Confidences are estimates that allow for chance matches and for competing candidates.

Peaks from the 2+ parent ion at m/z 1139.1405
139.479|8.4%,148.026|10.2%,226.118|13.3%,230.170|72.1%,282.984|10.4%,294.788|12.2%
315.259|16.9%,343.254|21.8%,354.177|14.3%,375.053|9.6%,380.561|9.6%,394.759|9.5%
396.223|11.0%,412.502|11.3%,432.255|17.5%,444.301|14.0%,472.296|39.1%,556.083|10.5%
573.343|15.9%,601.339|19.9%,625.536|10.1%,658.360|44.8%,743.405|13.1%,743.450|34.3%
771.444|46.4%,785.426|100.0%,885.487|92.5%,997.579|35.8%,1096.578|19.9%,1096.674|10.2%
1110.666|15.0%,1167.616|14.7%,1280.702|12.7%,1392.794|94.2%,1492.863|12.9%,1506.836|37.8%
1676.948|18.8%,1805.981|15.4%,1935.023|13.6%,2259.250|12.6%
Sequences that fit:
* (tmt)-IDEGIQPNAILVPQQGVTR | medium, 75%
* (tmt)-IEDGIQPNAILVPQQGVTR | very low, 15%
The peaks leave doubt about the order of one residue pair.
Identified fragments under the best match: 226.118 internal QP, 230.170 whole tag, 315.259 a1, 343.254 b1, 354.177 internal PQQ, 396.223 internal GIQP, 432.255 y4, 785.426 y7, 885.487 b6, 997.579 y9, 1096.578 b8, 1110.666 y10, 1167.616 b9, 1280.702 b10, 1392.794 y13, 1492.863 b12, 1935.023 y18

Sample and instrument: The digest was prepared with trypsin. The measurements were made on Orbitrap Fusion Lumos.